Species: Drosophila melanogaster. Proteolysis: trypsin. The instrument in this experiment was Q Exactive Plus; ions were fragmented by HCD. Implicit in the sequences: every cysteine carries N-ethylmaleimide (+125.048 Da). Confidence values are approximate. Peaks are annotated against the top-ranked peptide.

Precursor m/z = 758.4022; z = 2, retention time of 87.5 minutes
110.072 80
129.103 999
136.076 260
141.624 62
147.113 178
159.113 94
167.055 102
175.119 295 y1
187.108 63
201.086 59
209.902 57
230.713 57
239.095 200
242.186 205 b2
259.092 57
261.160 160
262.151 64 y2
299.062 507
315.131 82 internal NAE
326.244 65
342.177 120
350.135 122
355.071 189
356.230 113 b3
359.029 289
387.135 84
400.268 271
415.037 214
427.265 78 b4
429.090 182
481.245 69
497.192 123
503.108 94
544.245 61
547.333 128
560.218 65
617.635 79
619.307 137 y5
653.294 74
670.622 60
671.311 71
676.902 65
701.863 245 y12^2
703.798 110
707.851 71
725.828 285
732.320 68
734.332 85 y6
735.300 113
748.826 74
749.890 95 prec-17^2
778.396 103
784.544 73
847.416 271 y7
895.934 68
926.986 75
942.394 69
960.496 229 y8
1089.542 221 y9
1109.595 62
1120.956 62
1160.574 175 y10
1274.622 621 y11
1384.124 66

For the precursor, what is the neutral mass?
In daltons, 1514.790, from (m/z − 1.00728) × 2.

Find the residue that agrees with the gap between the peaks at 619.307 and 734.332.
The gap amounts to 115.025; the matching residue is aspartate (D) at residue mass 115.027.

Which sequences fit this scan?
IKNAEIIDEEVSR
Reliability: 99%

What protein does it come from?
Phosphatidylinositol 4-kinase alpha (Pi4KIIIalpha, Q9U1K8), residues 1621 to 1633.

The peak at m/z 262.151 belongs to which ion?
m/z: 262.151 | Ion: y2 | Description: the last 2 residues (SR), charge 1+

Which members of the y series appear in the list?
y1, y2, y5, y6, y7, y8, y9, y10, y11 and y12.